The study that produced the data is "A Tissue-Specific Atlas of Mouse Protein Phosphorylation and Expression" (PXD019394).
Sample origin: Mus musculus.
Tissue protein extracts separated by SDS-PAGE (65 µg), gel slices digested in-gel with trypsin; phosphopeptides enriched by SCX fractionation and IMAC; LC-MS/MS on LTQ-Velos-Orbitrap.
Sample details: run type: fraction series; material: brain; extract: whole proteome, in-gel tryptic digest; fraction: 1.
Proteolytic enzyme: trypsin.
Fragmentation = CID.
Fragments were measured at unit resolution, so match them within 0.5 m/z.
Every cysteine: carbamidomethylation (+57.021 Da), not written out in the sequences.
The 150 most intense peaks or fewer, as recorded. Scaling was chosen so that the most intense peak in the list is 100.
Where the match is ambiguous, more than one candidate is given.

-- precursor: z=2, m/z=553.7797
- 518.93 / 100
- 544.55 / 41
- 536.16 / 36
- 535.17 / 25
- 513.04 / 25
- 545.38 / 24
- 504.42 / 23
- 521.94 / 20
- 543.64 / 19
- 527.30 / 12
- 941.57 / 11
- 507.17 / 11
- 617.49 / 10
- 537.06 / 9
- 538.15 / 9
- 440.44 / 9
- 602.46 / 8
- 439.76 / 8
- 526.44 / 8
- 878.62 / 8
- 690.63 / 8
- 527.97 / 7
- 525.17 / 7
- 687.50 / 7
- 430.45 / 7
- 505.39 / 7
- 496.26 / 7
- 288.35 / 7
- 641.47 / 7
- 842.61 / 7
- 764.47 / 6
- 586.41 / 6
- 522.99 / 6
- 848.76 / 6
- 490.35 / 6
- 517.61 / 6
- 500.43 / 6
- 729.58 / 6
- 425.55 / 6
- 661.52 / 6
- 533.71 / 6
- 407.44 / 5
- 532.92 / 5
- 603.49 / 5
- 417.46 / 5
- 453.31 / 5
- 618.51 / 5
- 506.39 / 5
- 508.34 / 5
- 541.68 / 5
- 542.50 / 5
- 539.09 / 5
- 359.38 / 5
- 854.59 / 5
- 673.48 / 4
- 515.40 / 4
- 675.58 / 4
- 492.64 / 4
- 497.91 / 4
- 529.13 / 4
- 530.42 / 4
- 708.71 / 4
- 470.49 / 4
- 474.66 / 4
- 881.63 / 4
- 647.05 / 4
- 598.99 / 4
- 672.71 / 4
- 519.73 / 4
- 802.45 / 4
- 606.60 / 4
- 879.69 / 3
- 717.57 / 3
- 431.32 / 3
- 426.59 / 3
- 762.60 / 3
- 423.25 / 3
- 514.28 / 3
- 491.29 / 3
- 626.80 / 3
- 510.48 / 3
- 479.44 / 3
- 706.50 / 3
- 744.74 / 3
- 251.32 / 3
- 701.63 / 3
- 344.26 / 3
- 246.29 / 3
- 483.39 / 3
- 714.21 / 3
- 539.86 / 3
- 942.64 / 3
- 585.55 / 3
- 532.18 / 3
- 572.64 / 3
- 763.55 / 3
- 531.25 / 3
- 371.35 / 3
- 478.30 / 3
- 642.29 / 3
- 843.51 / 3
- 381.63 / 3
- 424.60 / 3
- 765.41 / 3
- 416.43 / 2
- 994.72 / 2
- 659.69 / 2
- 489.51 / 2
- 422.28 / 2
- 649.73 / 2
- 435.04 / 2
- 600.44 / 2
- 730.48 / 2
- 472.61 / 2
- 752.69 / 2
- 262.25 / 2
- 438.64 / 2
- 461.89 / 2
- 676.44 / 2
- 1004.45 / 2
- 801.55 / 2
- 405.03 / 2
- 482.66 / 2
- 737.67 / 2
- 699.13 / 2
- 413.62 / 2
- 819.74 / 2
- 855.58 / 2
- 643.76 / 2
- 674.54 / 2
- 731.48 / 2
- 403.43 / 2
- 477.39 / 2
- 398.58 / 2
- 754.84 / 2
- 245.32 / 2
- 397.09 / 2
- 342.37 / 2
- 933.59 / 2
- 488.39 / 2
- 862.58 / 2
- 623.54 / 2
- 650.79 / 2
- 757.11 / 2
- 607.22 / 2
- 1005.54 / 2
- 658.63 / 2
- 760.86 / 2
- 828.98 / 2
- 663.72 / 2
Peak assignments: 288.35: y2 | 417.46: y3 | 504.42: y4 | 617.49: y5 | 439.76: y7^2+ | 490.35: b4 | 544.55: prec-H2O^2+ | 505.39: y4 iso1 | 618.51: y5 iso1
Proposed peptides:
1. LDNM[Oxidation]LSELR, 99%
Modifications: oxidation on M4 | Calculated mass: 1105.5438 Da | Error: +1.0 ppm | Matched intensity: 13% | Bonds covered: 5 of 8 | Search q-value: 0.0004 | Protein: Dystonin (Dst, Q91ZU6) | Neutral mass: 1105.545 Da | Order not fixed by the main ion series: L1-D2, N3-M4, L8-R9